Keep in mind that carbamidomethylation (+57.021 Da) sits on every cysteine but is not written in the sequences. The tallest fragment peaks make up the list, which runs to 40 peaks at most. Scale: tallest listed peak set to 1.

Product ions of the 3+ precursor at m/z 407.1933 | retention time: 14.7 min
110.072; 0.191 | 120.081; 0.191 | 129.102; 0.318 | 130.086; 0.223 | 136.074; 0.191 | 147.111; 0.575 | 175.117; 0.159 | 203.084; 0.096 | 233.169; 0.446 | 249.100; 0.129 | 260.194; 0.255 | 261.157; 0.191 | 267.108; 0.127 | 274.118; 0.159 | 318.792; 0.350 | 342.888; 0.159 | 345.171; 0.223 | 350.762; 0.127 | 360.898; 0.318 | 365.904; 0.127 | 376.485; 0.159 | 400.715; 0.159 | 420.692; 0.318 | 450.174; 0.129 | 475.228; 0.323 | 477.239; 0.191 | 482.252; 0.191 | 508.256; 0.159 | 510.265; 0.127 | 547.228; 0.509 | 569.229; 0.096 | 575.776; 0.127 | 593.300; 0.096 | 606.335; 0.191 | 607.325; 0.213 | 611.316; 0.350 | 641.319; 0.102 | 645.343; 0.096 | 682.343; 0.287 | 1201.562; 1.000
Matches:
1. EHLGVHPCDR, probability 0.99
Precursor error: +1.4 ppm
Intensity explained: 20%
Bonds covered: 5 of 9
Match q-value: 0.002
Residues whose order the peaks leave open: E1-H2, G4-H6, C8-D9
Peak assignments: 175.117 is y1, 450.174 is y3, 547.228 is y4, 274.118 is y4++, 420.692 is y7++, 477.239 is y8++, 267.108 is b2, 249.100 is b2-H2O, 110.072 is Imm-H

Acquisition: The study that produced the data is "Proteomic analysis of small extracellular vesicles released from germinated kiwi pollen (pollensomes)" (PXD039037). Sample organism: Actinidia chinensis. Sample conditions: material: extracellular vesicles from pollen; treatment: germinated pollen; medium: germination medium (10% sucrose, boric acid, calcium nitrate). The proteins underwent trypsin digestion. The mass spectrometer was TripleTOF 6600.